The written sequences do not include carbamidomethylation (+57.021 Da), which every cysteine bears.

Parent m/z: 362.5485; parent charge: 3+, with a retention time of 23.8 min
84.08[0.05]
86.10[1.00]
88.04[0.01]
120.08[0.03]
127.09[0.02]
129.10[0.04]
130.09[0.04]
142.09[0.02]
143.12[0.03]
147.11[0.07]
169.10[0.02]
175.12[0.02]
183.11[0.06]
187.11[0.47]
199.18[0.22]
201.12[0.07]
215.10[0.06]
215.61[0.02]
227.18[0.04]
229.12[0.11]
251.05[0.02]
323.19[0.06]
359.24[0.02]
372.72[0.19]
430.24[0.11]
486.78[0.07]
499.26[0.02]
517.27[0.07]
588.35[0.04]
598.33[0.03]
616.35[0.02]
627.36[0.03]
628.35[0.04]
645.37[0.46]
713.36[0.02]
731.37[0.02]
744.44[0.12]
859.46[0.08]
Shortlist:
- ILDVGGRVEK (confidence 99%)
Chemical formula: C47H84N14O15; Error: -0.4 ppm; Intensity explained: 89%; Protein match: Large ribosomal subunit protein bL31 (rpmE, Q0RD99); Location: 51-60; Organism: Frankia alni; Measured neutral mass: 1084.624 Da; Order not shown by the fragments: G6-E9
Peak labels: 86.10 -> immonium L/I; 187.11 -> internal-DV-CO; 645.37 -> y6; 199.18 -> a2; 372.72 -> y7²⁺; 744.44 -> y7; 430.24 -> y8²⁺; 229.12 -> internal-LD; 859.46 -> y8; 201.12 -> internal-LD-CO; 486.78 -> y9²⁺; 147.11 -> y1; 323.19 -> y6²⁺; 215.10 -> internal-DV; 84.08 -> immonium K-NH3; 129.10 -> y1-H2O; 130.09 -> y1-NH3; 628.35 -> y6-NH3; 227.18 -> b2; 588.35 -> y5; 627.36 -> y6-H2O; 88.04 -> immonium D

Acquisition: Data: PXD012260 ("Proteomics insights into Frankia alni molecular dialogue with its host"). Sample organism: Frankia alni ACN14a. Sample conditions: strain: ACN14a. enzyme=trypsin. Spectra were acquired on Q Exactive.